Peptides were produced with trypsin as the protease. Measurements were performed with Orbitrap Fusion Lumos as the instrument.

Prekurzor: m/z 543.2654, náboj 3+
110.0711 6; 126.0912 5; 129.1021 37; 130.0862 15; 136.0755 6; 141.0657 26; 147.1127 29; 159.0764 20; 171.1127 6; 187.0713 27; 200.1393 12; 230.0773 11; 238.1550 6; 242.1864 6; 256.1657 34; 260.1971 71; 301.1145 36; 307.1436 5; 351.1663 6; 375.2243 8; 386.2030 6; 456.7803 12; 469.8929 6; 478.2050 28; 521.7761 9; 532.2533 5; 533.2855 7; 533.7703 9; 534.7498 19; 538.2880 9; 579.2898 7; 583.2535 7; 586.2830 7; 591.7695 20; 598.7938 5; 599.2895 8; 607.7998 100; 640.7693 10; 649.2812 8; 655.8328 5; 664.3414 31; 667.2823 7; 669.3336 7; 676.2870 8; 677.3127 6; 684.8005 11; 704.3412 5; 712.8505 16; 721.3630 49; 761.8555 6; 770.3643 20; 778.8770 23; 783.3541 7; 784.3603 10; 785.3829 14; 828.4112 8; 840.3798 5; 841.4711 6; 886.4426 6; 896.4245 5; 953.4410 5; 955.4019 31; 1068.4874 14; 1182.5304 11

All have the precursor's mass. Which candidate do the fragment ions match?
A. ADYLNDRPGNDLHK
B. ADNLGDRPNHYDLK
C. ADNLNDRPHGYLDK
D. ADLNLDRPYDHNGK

The answer is B, ADNLGDRPNHYDLK. Counting the matched b and y ions gives 4 for A, 15 for B, 10 for C and 5 for D.

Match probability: 99%
Peaks accounted for: 110.0711 imm(H), 129.1021 y1-H2O, 130.0862 y1-NH3, 136.0755 imm(Y), 147.1127 y1, 159.0764 a2, 171.1127 int(LG), 187.0713 b2, 230.0773 int(DN), 242.1864 y2-H2O, 260.1971 y2, 301.1145 b3, 375.2243 y3, 521.7761 y8 2+, 538.2880 y4, 579.2898 y9 2+, 598.7938 y10-H2O 2+, 599.2895 y10-NH3 2+, 607.7998 y10 2+, 655.8328 y11-NH3 2+, 664.3414 y11 2+, 676.2870 b12-NH3 2+, 684.8005 b12 2+, 712.8505 y12-NH3 2+, 721.3630 y12 2+, 770.3643 y13-NH3 2+, 778.8770 y13 2+, 886.4426 y7, 953.4410 b9